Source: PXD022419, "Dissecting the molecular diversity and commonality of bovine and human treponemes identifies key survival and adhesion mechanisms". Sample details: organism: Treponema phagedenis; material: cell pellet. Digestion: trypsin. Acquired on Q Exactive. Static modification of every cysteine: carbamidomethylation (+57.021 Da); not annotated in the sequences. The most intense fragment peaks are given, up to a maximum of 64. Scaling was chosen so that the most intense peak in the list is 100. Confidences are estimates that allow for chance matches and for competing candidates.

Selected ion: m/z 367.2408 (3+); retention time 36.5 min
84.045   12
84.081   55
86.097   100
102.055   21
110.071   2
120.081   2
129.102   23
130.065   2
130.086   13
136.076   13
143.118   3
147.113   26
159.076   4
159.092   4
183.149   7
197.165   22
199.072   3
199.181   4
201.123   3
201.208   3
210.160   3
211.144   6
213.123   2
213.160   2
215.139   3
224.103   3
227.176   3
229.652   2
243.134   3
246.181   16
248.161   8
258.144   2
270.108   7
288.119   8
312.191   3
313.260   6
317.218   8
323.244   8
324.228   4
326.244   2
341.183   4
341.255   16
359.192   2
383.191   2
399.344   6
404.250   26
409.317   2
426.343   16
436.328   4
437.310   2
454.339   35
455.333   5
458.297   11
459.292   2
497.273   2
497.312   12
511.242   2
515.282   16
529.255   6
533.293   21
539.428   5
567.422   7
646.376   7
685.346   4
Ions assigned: [(84.045, "imm E-H2O"), (84.081, "imm K-NH3"), (86.097, "imm L/I"), (102.055, "imm E"), (129.102, "y(1)-H2O"), (130.086, "y(1)-NH3"), (147.113, "y(1)"), (159.076, "internal SA"), (199.181, "internal LI-CO"), (210.160, "b(2)-H2O"), (211.144, "b(2)-NH3"), (213.160, "internal VL"), (215.139, "internal LE-CO"), (227.176, "internal LI"), (243.134, "internal LE"), (246.181, "y(2)"), (258.144, "y(5)-H2O²⁺"), (270.108, "internal ESA-H2O"), (288.119, "internal ESA"), (313.260, "a(3)"), (317.218, "y(3)"), (323.244, "b(3)-H2O"), (324.228, "b(3)-NH3"), (326.244, "internal VLI"), (341.255, "b(3)"), (404.250, "y(4)"), (426.343, "a(4)"), (436.328, "b(4)-H2O"), (437.310, "b(4)-NH3"), (454.339, "b(4)"), (515.282, "y(5)-H2O"), (533.293, "y(5)"), (539.428, "a(5)"), (567.422, "b(5)"), (646.376, "y(6)")]
Likeliest peptide: KVLILESAVK (95%)
Mods: none; Molecular formula: C51H94N12O14; Theoretical neutral mass: 1098.7012 Da; Backbone bonds with an ion: 7 of 9; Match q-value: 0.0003; Precursor neutral mass: 1098.701 Da